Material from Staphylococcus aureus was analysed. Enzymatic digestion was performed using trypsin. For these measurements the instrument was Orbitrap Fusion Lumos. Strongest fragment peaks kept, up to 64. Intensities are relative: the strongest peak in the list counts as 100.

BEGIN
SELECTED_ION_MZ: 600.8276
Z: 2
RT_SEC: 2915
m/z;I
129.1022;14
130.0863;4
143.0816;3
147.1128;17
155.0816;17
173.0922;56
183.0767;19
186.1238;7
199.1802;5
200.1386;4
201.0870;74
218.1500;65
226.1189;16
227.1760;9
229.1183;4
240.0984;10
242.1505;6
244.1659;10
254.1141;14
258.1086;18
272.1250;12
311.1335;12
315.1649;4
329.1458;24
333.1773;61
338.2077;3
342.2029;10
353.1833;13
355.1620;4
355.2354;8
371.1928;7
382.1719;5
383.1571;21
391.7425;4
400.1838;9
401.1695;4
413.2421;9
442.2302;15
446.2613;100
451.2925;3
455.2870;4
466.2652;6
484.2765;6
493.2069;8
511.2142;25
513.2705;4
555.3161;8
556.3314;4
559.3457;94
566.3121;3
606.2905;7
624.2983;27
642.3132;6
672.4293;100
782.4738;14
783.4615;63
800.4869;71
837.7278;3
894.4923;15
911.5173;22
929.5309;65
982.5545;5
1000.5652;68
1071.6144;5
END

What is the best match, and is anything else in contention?
EAAEQLILDAK
How sure: firm

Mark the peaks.
147.11 → y(1)
218.15 → y(2)
333.18 → y(3)
446.26 → y(4)
559.35 → y(5)
672.43 → y(6)
800.49 → y(7)
929.53 → y(8)
1000.57 → y(9)
1071.61 → y(10)
201.09 → b(2)
272.13 → b(3)
401.17 → b(4)
642.31 → b(6)
129.10 → y(1)-H2O
130.09 → y(1)-NH3
200.14 → y(2)-H2O
315.16 → y(3)-H2O
782.47 → y(7)-H2O
783.46 → y(7)-NH3
391.74 → y(7)-H2O(2+)
911.52 → y(8)-H2O
982.55 → y(9)-H2O
183.08 → b(2)-H2O
254.11 → b(3)-H2O
383.16 → b(4)-H2O
511.21 → b(5)-H2O
624.30 → b(6)-H2O
173.09 → a(2)
143.08 → internal AA
199.18 → internal LI-CO
227.18 → internal LI
229.12 → internal LD
240.10 → internal EQ-H2O
242.15 → internal QL
258.11 → internal EQ
311.13 → internal AEQ-H2O
329.15 → internal AEQ
342.20 → internal ILD
353.18 → internal EQL-H2O
355.24 → internal QLI
371.19 → internal EQL
400.18 → internal AAEQ
413.24 → internal ILDA
442.23 → internal AEQL
455.29 → internal LILD
484.28 → internal EQLI